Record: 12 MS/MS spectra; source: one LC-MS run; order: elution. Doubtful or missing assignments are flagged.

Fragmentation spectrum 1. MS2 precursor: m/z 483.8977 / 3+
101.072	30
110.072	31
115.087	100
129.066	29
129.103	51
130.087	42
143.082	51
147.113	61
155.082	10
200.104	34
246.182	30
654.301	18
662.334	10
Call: AAGAAGDHHADTEVK [90%]
Chemical formula: C59H92N20O23
Intensity explained: 98%
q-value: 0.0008
From protein: peptidylprolyl isomerase (FKBP4, A0A3Q2HX27)
Marked peaks:
101.072	30	int(AG-CO)
110.072	31	immonium H
115.087	100	a2
129.066	29	int(AG)
129.103	51	y1-H2O
130.087	42	y1-NH3
143.082	51	b2
147.113	61	y1
155.082	10	unassigned
200.104	34	b3
246.182	30	y2
654.301	18	y13 2+
662.334	10	y6

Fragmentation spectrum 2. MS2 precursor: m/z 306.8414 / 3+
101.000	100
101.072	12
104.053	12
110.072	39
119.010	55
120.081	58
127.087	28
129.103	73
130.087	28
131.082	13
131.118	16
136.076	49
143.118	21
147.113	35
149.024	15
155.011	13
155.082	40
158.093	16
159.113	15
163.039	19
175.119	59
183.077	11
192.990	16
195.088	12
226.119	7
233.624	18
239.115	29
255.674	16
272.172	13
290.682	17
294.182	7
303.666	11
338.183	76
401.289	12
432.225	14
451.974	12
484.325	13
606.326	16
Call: unknown

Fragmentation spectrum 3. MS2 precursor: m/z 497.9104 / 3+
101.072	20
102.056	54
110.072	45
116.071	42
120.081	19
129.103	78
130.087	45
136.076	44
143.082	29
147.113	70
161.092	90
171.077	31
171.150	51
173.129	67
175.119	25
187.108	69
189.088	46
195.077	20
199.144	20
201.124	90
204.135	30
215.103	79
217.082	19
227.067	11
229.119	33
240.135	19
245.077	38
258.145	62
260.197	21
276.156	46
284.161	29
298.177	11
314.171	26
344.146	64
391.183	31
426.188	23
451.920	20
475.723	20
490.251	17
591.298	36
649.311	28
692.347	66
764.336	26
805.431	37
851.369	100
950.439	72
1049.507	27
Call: VEDVVVSDEC[+57.0215]RGK [99%]
Chemical formula: C60H102N18O24S
Intensity explained: 44%
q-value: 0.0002
From protein: Glucosamine 6-phosphate N-acetyltransferase (K9K402)
Marked peaks:
101.072	20	unassigned
102.056	54	immonium E
110.072	45	unassigned
116.071	42	unassigned
120.081	19	unassigned
129.103	78	y1-H2O
130.087	45	y1-NH3
136.076	44	unassigned
143.082	29	unassigned
147.113	70	y1
161.092	90	unassigned
171.077	31	unassigned
171.150	51	unassigned
173.129	67	unassigned
175.119	25	unassigned
187.108	69	y2-NH3
189.088	46	unassigned
195.077	20	unassigned
199.144	20	unassigned
201.124	90	a2
204.135	30	y2
215.103	79	unassigned
217.082	19	unassigned
227.067	11	unassigned
229.119	33	b2
240.135	19	unassigned
245.077	38	unassigned
258.145	62	unassigned
260.197	21	unassigned
276.156	46	unassigned
284.161	29	unassigned
298.177	11	unassigned
314.171	26	int(DVV)
344.146	64	b3
391.183	31	unassigned
426.188	23	y7 2+
451.920	20	unassigned
475.723	20	y8 2+
490.251	17	unassigned
591.298	36	unassigned
649.311	28	y5
692.347	66	unassigned
764.336	26	y6
805.431	37	unassigned
851.369	100	y7
950.439	72	y8
1049.507	27	y9

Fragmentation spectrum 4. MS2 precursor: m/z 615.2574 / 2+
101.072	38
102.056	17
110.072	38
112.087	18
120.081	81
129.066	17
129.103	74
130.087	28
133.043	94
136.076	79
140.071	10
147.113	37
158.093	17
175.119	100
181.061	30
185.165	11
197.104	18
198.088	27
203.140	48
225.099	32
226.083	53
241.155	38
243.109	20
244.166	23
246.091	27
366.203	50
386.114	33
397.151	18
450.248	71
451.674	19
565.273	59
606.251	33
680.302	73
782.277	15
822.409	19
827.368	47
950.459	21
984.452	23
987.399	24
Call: QNC[+57.0215]FDDFQR [99%]
Chemical formula: C51H72N16O18S
Intensity explained: 54%
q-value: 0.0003
From protein: Prolyl endopeptidase (PREP, A0A9L0R1L6)
Marked peaks:
101.072	38	a1
102.056	17	unassigned
110.072	38	unassigned
112.087	18	immonium R-NH3
120.081	81	immonium F
129.066	17	unassigned
129.103	74	unassigned
130.087	28	unassigned
133.043	94	immonium C(cam)
136.076	79	unassigned
140.071	10	unassigned
147.113	37	unassigned
158.093	17	y1-NH3
175.119	100	y1
181.061	30	unassigned
185.165	11	unassigned
197.104	18	unassigned
198.088	27	unassigned
203.140	48	unassigned
225.099	32	b2-H2O
226.083	53	b2-NH3
241.155	38	unassigned
243.109	20	b2
244.166	23	unassigned
246.091	27	unassigned
366.203	50	unassigned
386.114	33	b3-NH3
397.151	18	unassigned
450.248	71	y3
451.674	19	unassigned
565.273	59	y4
606.251	33	parent-H2O 2+
680.302	73	y5
782.277	15	unassigned
822.409	19	unassigned
827.368	47	y6
950.459	21	unassigned
984.452	23	unassigned
987.399	24	y7

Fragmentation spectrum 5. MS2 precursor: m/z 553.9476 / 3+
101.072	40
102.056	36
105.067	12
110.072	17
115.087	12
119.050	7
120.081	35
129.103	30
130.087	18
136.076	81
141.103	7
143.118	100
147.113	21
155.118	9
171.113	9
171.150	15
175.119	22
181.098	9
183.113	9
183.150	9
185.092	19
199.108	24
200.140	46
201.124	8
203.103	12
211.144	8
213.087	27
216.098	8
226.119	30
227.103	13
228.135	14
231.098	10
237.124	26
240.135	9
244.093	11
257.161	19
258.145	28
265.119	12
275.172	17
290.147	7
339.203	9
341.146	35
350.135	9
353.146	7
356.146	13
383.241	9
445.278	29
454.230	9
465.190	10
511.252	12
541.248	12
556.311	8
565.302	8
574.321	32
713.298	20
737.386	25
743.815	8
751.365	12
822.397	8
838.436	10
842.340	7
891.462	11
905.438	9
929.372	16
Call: LPQPEEGATYEGIQK [70%]; else IPQPEEGATYEGIQK [30%]
These differ only by I and L, which have the same mass.
Marked peaks (top candidate):
101.072	40	immonium Q
102.056	36	immonium E
105.067	12	unassigned
110.072	17	unassigned
115.087	12	unassigned
119.050	7	unassigned
120.081	35	unassigned
129.103	30	y1-H2O
130.087	18	y1-NH3
136.076	81	immonium Y
141.103	7	unassigned
143.118	100	unassigned
147.113	21	y1
155.118	9	unassigned
171.113	9	unassigned
171.150	15	unassigned
175.119	22	unassigned
181.098	9	unassigned
183.113	9	unassigned
183.150	9	a2
185.092	19	unassigned
199.108	24	unassigned
200.140	46	unassigned
201.124	8	unassigned
203.103	12	unassigned
211.144	8	b2
213.087	27	unassigned
216.098	8	unassigned
226.119	30	unassigned
227.103	13	unassigned
228.135	14	unassigned
231.098	10	unassigned
237.124	26	unassigned
240.135	9	unassigned
244.093	11	unassigned
257.161	19	y2-H2O
258.145	28	y2-NH3
265.119	12	unassigned
275.172	17	y2
290.147	7	unassigned
339.203	9	b3
341.146	35	unassigned
350.135	9	int(YEG)
353.146	7	unassigned
356.146	13	int(PEE)
383.241	9	unassigned
445.278	29	y4
454.230	9	unassigned
465.190	10	unassigned
511.252	12	unassigned
541.248	12	unassigned
556.311	8	y5-H2O
565.302	8	b5
574.321	32	y5
713.298	20	unassigned
737.386	25	y6
743.815	8	unassigned
751.365	12	b7
822.397	8	b8
838.436	10	y7
842.340	7	unassigned
891.462	11	y8-H2O
905.438	9	b9-H2O
929.372	16	unassigned

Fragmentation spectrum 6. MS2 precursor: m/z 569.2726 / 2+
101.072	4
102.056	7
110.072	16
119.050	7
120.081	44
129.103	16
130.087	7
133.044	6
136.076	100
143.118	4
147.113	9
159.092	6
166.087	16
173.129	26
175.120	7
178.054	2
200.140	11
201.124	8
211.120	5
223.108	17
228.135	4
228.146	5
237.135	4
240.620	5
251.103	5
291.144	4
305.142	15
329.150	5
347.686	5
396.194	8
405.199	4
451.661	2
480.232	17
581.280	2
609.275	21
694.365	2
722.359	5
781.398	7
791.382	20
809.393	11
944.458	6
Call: ARHDELSYF [99%]
Chemical formula: C51H72N14O16
Intensity explained: 78%
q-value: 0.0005
Marked peaks:
101.072	4	unassigned
102.056	7	immonium E
110.072	16	immonium H
119.050	7	unassigned
120.081	44	immonium F
129.103	16	unassigned
130.087	7	unassigned
133.044	6	unassigned
136.076	100	immonium Y
143.118	4	unassigned
147.113	9	unassigned
159.092	6	unassigned
166.087	16	y1
173.129	26	int(LS-CO)
175.120	7	unassigned
178.054	2	unassigned
200.140	11	unassigned
201.124	8	int(LS)
211.120	5	b2-NH3
223.108	17	int(SY-CO)
228.135	4	unassigned
228.146	5	b2
237.135	4	unassigned
240.620	5	b4 2+
251.103	5	int(SY)
291.144	4	unassigned
305.142	15	b5 2+
329.150	5	y2
347.686	5	unassigned
396.194	8	b7-H2O 2+
405.199	4	b7 2+
451.661	2	unassigned
480.232	17	b4
581.280	2	a5
609.275	21	b5
694.365	2	a6
722.359	5	b6
781.398	7	a7
791.382	20	b7-H2O
809.393	11	b7
944.458	6	unassigned

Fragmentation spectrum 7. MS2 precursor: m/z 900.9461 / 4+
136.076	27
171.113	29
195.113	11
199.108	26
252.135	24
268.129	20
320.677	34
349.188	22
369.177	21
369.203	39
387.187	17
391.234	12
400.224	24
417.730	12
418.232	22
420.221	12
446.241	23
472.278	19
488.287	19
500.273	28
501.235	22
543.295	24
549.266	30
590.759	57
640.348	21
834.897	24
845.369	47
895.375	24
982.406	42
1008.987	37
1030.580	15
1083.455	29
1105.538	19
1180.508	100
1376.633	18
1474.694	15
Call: ELSGLPSGPSAGSGPPPPPPGPPPPPVPTSSGSDESASR [90%]
Chemical formula: C156H242N42O56
Intensity explained: 63%
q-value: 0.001
Marked peaks:
136.076	27	unassigned
171.113	29	int(GL)
195.113	11	int(PP)
199.108	26	int(PT)
252.135	24	int(GPP)
268.129	20	unassigned
320.677	34	unassigned
349.188	22	int(GPPP)
369.177	21	b4-H2O
369.203	39	unassigned
387.187	17	b4
391.234	12	int(PPPV)
400.224	24	unassigned
417.730	12	unassigned
418.232	22	unassigned
420.221	12	y4
446.241	23	int(PPPPG)
472.278	19	a5
488.287	19	int(PPPPV)
500.273	28	b5
501.235	22	unassigned
543.295	24	int(PPPPPG)
549.266	30	y5
590.759	57	y12 2+
640.348	21	unassigned
834.897	24	unassigned
845.369	47	unassigned
895.375	24	y9
982.406	42	y10
1008.987	37	unassigned
1030.580	15	unassigned
1083.455	29	y11
1105.538	19	y23 2+
1180.508	100	y12
1376.633	18	y14
1474.694	15	unassigned

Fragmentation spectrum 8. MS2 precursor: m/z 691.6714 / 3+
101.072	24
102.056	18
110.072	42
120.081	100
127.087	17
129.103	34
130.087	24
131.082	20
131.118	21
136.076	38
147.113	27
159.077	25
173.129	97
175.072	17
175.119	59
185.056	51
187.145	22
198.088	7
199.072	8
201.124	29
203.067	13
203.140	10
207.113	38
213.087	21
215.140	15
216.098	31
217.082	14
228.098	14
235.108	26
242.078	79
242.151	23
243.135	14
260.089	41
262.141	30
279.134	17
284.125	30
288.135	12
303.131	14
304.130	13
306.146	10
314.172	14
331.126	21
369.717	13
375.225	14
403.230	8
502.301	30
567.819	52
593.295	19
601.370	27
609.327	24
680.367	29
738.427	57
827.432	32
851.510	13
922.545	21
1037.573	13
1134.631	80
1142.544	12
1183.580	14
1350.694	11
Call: DSGASFSASEPDAIHVVLDR [99%]
Chemical formula: C88H137N25O33
Intensity explained: 62%
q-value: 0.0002
From protein: Glutamine amidotransferase-like class 1 domain-containing protein 1 (GATD1, F7AIS8)
Marked peaks:
101.072	24	unassigned
102.056	18	immonium E
110.072	42	immonium H
120.081	100	immonium F
127.087	17	unassigned
129.103	34	unassigned
130.087	24	unassigned
131.082	20	int(AS-CO)
131.118	21	unassigned
136.076	38	unassigned
147.113	27	unassigned
159.077	25	int(AS)
173.129	97	unassigned
175.072	17	a2
175.119	59	y1
185.056	51	b2-H2O
187.145	22	unassigned
198.088	7	int(SGA-H2O)
199.072	8	int(SE-H2O)
201.124	29	unassigned
203.067	13	b2
203.140	10	unassigned
207.113	38	int(SF-CO)
213.087	21	int(PD)
215.140	15	unassigned
216.098	31	int(SGA)
217.082	14	int(SE)
228.098	14	unassigned
235.108	26	int(SF)
242.078	79	b3-H2O
242.151	23	unassigned
243.135	14	unassigned
260.089	41	b3
262.141	30	unassigned
279.134	17	unassigned
284.125	30	int(PDA)
288.135	12	int(ASF-H2O)
303.131	14	a4
304.130	13	unassigned
306.146	10	int(ASF)
314.172	14	unassigned
331.126	21	b4
369.717	13	y6 2+
375.225	14	unassigned
403.230	8	y3
502.301	30	y4
567.819	52	y10 2+
593.295	19	unassigned
601.370	27	y5
609.327	24	unassigned
680.367	29	unassigned
738.427	57	y6
827.432	32	unassigned
851.510	13	y7
922.545	21	y8
1037.573	13	y9
1134.631	80	y10
1142.544	12	unassigned
1183.580	14	unassigned
1350.694	11	y12

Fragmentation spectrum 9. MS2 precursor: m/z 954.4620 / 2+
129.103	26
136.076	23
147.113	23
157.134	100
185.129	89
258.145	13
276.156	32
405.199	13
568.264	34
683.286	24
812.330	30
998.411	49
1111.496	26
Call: AIVGNNDLLWEDYEEK [99%]
Chemical formula: C85H126N20O30
Intensity explained: 100%
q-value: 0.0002
From protein: Bridging integrator 2 (BIN2, F6XI92)
Marked peaks:
129.103	26	y1-H2O
136.076	23	immonium Y
147.113	23	y1
157.134	100	a2
185.129	89	b2
258.145	13	y2-H2O
276.156	32	y2
405.199	13	y3
568.264	34	y4
683.286	24	y5
812.330	30	y6
998.411	49	y7
1111.496	26	y8

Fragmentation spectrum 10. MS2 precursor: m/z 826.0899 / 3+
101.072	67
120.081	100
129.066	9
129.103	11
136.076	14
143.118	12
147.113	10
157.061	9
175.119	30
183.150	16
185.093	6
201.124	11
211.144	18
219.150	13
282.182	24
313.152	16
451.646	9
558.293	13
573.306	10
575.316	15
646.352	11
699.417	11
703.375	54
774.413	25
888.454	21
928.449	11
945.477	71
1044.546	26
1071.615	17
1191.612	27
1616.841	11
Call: SSQPLAFEPSAGIFVGNAGATGLER [90%]
Chemical formula: C109H170N30O36
Intensity explained: 84%
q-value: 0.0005
From protein: Collagen alpha-1(XV) chain (COL15A1, F6Q947)
Marked peaks:
101.072	67	immonium Q
120.081	100	immonium F
129.066	9	int(AG)
129.103	11	unassigned
136.076	14	unassigned
143.118	12	unassigned
147.113	10	unassigned
157.061	9	b2-H2O
175.119	30	y1
183.150	16	int(PL-CO)
185.093	6	int(PS)
201.124	11	unassigned
211.144	18	int(PL)
219.150	13	unassigned
282.182	24	int(PLA)
313.152	16	int(SQP)
451.646	9	unassigned
558.293	13	y5-NH3
573.306	10	int(PSAGIF)
575.316	15	y5
646.352	11	y6
699.417	11	unassigned
703.375	54	y7
774.413	25	y8
888.454	21	y9
928.449	11	y10-NH3
945.477	71	y10
1044.546	26	y11
1071.615	17	unassigned
1191.612	27	y12
1616.841	11	y17

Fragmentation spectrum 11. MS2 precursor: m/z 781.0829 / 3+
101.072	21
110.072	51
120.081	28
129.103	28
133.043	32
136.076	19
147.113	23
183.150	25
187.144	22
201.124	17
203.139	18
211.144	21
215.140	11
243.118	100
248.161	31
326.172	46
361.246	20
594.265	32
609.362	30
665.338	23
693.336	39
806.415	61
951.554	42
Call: VGADNHVLPLDC[+57.0215]VTLQTFLTK [90%]
Chemical formula: C104H169N27O32S
Intensity explained: 82%
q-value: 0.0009
From protein: Glycogen debranching enzyme (AGL, A8BQB4)
Marked peaks:
101.072	21	immonium Q
110.072	51	immonium H
120.081	28	immonium F
129.103	28	a2
133.043	32	immonium C(cam)
136.076	19	unassigned
147.113	23	y1
183.150	25	int(LP-CO)
187.144	22	int(TL-CO)
201.124	17	int(VT)
203.139	18	unassigned
211.144	21	int(LP)
215.140	11	int(TL)
243.118	100	unassigned
248.161	31	y2
326.172	46	int(PLD)
361.246	20	y3
594.265	32	b6
609.362	30	y5
665.338	23	a7
693.336	39	b7
806.415	61	b8
951.554	42	y8

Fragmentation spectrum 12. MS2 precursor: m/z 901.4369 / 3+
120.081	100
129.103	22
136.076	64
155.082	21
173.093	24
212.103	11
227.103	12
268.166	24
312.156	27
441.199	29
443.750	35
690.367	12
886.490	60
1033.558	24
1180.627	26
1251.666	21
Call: ATIANMC[+57.0215]PEYGATAAFFPVDEVSIK [90%]
Chemical formula: C121H184N28O38S2
Intensity explained: 98%
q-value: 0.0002
From protein: Cytoplasmic aconitate hydratase (ACO1, A0A9L0STE1)
Marked peaks:
120.081	100	immonium F
129.103	22	y1-H2O
136.076	64	immonium Y
155.082	21	b2-H2O
173.093	24	b2
212.103	11	unassigned
227.103	12	int(PE)
268.166	24	b3-H2O
312.156	27	int(PVD)
441.199	29	int(PVDE)
443.750	35	y8 2+
690.367	12	y6
886.490	60	y8
1033.558	24	y9
1180.627	26	y10
1251.666	21	y11

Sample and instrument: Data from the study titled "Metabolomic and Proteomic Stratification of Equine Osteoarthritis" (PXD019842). The sample derives from Equus caballus. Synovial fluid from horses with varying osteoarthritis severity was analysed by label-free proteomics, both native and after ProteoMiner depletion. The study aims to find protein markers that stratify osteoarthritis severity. Conditions of this sample: material: synovial fluid; extract: ProteoMiner depleted. The protein sample was treated with trypsin for digestion. The measurements were made on Q Exactive.